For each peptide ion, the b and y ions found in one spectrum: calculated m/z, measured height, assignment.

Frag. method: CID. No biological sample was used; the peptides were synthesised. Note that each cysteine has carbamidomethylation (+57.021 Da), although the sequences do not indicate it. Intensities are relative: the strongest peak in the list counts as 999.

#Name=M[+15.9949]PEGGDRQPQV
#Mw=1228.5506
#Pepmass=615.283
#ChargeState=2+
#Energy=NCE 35
245.095 [92] b2
246.145 [23] y2
314.182 [4] y5²⁺
343.198 [328] y3
371.696 [7] y6²⁺
374.138 [127] b3
380.158 [9] b7²⁺
400.206 [9] y7²⁺
428.717 [16] y8²⁺
431.159 [34] b4
444.187 [41] b8²⁺
471.256 [38] y4
488.181 [72] b5
492.714 [118] b9²⁺
493.239 [118] y9²⁺
541.765 [205] y10²⁺
556.743 [999] b10²⁺
603.208 [53] b6
627.357 [93] y5
742.384 [78] y6
759.309 [65] b7
799.406 [101] y7
856.427 [440] y8
887.368 [494] b8
984.420 [10] b9
985.470 [186] y9
1082.522 [58] y10
1112.479 [4] b10

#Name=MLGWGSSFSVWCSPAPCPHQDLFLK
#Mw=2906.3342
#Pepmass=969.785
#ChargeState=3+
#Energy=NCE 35
302.153 [159] b3
318.192 [29] y5²⁺
382.221 [17] y6²⁺
407.265 [60] y3
450.751 [17] y7²⁺
488.233 [292] b4
499.277 [121] y8²⁺
520.349 [220] y4
545.254 [150] b5
579.292 [65] y9²⁺
627.819 [999] y10²⁺
632.286 [117] b6
635.376 [104] y5
663.337 [53] y11²⁺
711.864 [697] y12²⁺
719.318 [125] b7
755.380 [984] y13²⁺
763.435 [145] y6
866.387 [166] b8
900.494 [63] y7
953.419 [161] b9
977.969 [110] y16²⁺
997.547 [393] y8
1052.487 [210] b10
1072.961 [112] b19²⁺
1136.990 [36] b20²⁺
1157.577 [61] y9
1238.566 [141] b11
1254.630 [556] y10
1324.580 [323] b23²⁺
1325.667 [115] y11
1381.122 [198] b24²⁺
1398.597 [81] b12
1422.720 [247] y12
1485.629 [81] b13
1509.752 [146] y13
1653.719 [124] b15
1669.782 [44] y14
1855.862 [55] y15
1910.802 [26] b17
1954.930 [6] y16

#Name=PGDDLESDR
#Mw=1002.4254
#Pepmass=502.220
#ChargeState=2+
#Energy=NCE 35
155.081 [66] b2
175.119 [228] y1
253.614 [4] y4²⁺
270.108 [349] b3
290.146 [47] y2
310.156 [1] y5²⁺
377.178 [709] y3
385.135 [898] b4
453.694 [19] y8²⁺
498.219 [4] b5
506.221 [22] y4
619.305 [999] y5
627.262 [191] b6
714.294 [26] b7
734.332 [339] y6
829.321 [316] b8
849.358 [429] y7
906.380 [759] y8

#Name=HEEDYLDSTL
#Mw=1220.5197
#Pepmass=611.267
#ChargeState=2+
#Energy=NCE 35
233.150 [174] y2
267.109 [9] b2
320.182 [99] y3
394.167 [25] b6²⁺
396.151 [13] b3
435.209 [160] y4
451.680 [82] b7²⁺
495.196 [130] b8²⁺
511.178 [54] b4
545.720 [999] b9²⁺
548.293 [126] y5
674.242 [165] b5
711.356 [26] y6
787.326 [448] b6
826.383 [16] y7
902.353 [339] b7
955.425 [2] y8
989.385 [327] b8
1090.432 [185] b9

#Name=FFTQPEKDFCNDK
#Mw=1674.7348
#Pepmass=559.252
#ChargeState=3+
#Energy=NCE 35
262.140 [4] y2
295.144 [96] b2
342.145 [6] y5²⁺
376.183 [10] y3
396.192 [20] b3
463.705 [11] y7²⁺
497.237 [14] b8²⁺
524.250 [25] b4
528.227 [18] y8²⁺
536.213 [28] y4
576.753 [294] y9²⁺
621.303 [2] b5
640.782 [31] y10²⁺
650.787 [3] b10²⁺
683.282 [36] y5
691.306 [999] y11²⁺
707.808 [5] b11²⁺
750.346 [4] b6
764.840 [141] y12²⁺
765.322 [141] b12²⁺
798.309 [11] y6
878.441 [1] b7
926.404 [6] y7
993.468 [1] b8
1055.446 [1] y8
1140.536 [1] b9
1152.499 [10] y9
1300.567 [1] b10

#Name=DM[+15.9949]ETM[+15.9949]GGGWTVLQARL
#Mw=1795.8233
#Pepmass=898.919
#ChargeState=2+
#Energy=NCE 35
263.070 [11] b2
288.203 [34] y2
359.240 [87] y3
392.112 [19] b3
487.299 [207] y4
493.160 [19] b4
522.303 [11] y9²⁺
579.325 [16] y11²⁺
600.383 [421] y5
640.195 [58] b5
652.843 [81] y12²⁺
697.217 [84] b6
699.451 [147] y6
703.366 [82] y13²⁺
754.238 [64] b7
767.888 [332] y14²⁺
800.499 [199] y7
811.260 [59] b8
833.372 [225] b15²⁺
841.405 [999] y15²⁺
986.578 [75] y8
997.339 [96] b9
1043.600 [126] y9
1098.387 [57] b10
1100.621 [54] y10
1157.643 [130] y11
1197.455 [132] b11
1304.678 [93] y12
1310.539 [94] b12
1405.726 [55] y13
1438.598 [82] b13
1509.635 [58] b14
1534.768 [16] y14

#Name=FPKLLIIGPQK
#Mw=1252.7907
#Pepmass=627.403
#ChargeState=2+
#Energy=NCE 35
245.128 [38] b2
275.171 [4] y2
328.211 [1] y6²⁺
372.224 [62] y3
373.223 [93] b3
384.753 [1] y7²⁺
413.283 [3] b7²⁺
429.246 [282] y4
441.295 [10] y8²⁺
441.794 [10] b8²⁺
486.307 [151] b4
490.321 [2] b9²⁺
505.342 [999] y9²⁺
542.330 [179] y5
553.868 [366] y10²⁺
554.350 [366] b10²⁺
599.392 [132] b5
655.414 [188] y6
712.476 [135] b6
768.498 [382] y7
825.560 [280] b7
881.582 [339] y8
882.581 [229] b8
979.634 [7] b9
1009.677 [150] y9
1106.730 [13] y10
1107.693 [55] b10